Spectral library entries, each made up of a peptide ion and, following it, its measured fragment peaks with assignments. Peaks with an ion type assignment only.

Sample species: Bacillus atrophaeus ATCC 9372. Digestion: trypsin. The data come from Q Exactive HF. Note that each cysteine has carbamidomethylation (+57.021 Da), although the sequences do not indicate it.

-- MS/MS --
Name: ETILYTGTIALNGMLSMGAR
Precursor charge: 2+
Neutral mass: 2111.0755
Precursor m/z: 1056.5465
Peak m/z,height,Annotation
175.1186,126,y1
199.1802,178,int(IL-CO)
213.0859,118,b2-H2O
215.1391,104,int(TI)
227.1754,118,int(IL)
231.0969,121,b2
326.1705,426,b3-H2O
344.1793,242,b3
439.2577,120,b4-H2O
457.2630,173,b4
521.2477,166,y5
634.3250,95,y6
703.3713,66,b6-H2O
721.3710,82,b6
822.3963,158,y8
936.4374,372,y9
1049.5186,385,y10
1120.5571,999,y11
1233.6429,384,y12
1334.6708,169,y13
1374.6783,93,y14-NH3
1391.7078,681,y14
1492.7634,649,y15
1655.8152,340,y16
Confidence: near certain

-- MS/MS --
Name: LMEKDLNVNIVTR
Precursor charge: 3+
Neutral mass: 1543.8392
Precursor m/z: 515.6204
Peak m/z,height,Annotation
175.1187,422,y1
186.1231,68,int(NV-CO)
200.1384,126,int(LN-CO)
201.1227,92,int(VT)
214.1170,119,int(NV)
217.1365,577,a2
228.1335,120,int(LN)
240.1340,307,int(EK-H2O)
245.1313,178,b2
258.1450,120,int(EK)
259.1396,115,y2-NH3
276.1655,337,y2
375.2340,897,y3
488.3182,631,y4
529.2698,69,b9++
585.3378,202,y5-NH3
602.3607,999,y5
617.2977,83,b5
641.8525,75,y11-H2O++
642.3492,102,y11-NH3++
701.4279,216,y6
707.8661,117,y12-NH3++
716.3861,103,y12++
730.3845,175,b6
815.4728,175,y7
827.3945,88,b7-NH3
844.4214,399,b7
1043.5824,223,y9
Confidence: near certain

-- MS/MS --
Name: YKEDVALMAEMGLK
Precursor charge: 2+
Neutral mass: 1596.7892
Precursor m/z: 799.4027
Peak m/z,height,Annotation
129.1021,999,y1-H2O
130.0860,85,y1-NH3
136.0758,213,imm Y
147.1128,105,y1
275.1365,94,b2-NH3
292.1652,168,b2
448.2623,125,y4
648.3420,85,y6
717.8613,162,y13++
779.3651,136,y7
892.4600,174,y8
963.4948,302,y9
1062.5594,79,y10
1177.5730,117,y11
1306.6256,307,y12
Confidence: near certain

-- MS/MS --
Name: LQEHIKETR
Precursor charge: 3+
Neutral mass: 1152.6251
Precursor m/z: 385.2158
Peak m/z,height,Annotation
84.0814,402,imm K-NH3
86.0970,999,imm L/I
110.0718,273,imm H
175.1193,205,y1
276.1662,326,y2
392.2277,298,y6++
405.2086,186,y3
447.7440,180,y7-H2O++
511.7750,147,y8-H2O++
512.2662,508,y8-NH3++
533.3029,310,y4
646.3893,200,y5
Confidence: near certain

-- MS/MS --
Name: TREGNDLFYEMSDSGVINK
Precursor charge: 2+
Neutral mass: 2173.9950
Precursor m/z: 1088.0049
Peak m/z,height,Annotation
244.1290,343,y2-NH3
261.1553,999,y2
293.1128,67,int(YE)
357.2161,80,y3-NH3
374.2390,742,y3
473.3096,86,y4
530.3324,118,y5
617.3597,748,y6
673.2906,720,b6
732.3906,89,y7
786.3710,217,b7
819.4150,130,y8
842.8522,103,b15-H2O++
901.3882,109,b16++
933.4441,393,b8
950.4576,251,y9
1079.0000,163,precursor-H2O++
1079.4996,624,y10
1096.4987,427,b9
1225.5466,459,b10
1242.5586,161,y11
1356.5706,199,b11
1502.7201,135,y13
1558.6486,633,b13
1645.6582,85,b14
1702.6825,230,b15
1773.7664,210,a16
1801.7653,634,b16
1886.8427,265,a17
1914.8647,469,b17
2028.8890,118,b18
Confidence: near certain

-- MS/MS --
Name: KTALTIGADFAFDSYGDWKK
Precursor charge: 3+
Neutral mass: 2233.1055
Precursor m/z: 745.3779
Peak m/z,height,Annotation
159.0913,274,imm W
187.0698,175,int(AD)
187.1445,254,int(LT-CO)
215.1390,286,int(LT)
235.1083,390,int(DF-CO)
244.0930,156,int(GAD)
263.1017,213,int(DF)
275.2061,168,y2
461.2831,291,y3
515.3143,154,b5
573.2598,203,y9++
628.4002,167,b6
633.3359,288,y5
682.3085,193,y11++
796.3926,232,y6
871.4905,873,b9
883.4231,590,y7
998.4620,946,y8
1018.5521,480,b10
1089.5803,457,b11
1145.5306,999,y9
1216.5627,364,y10
Confidence: near certain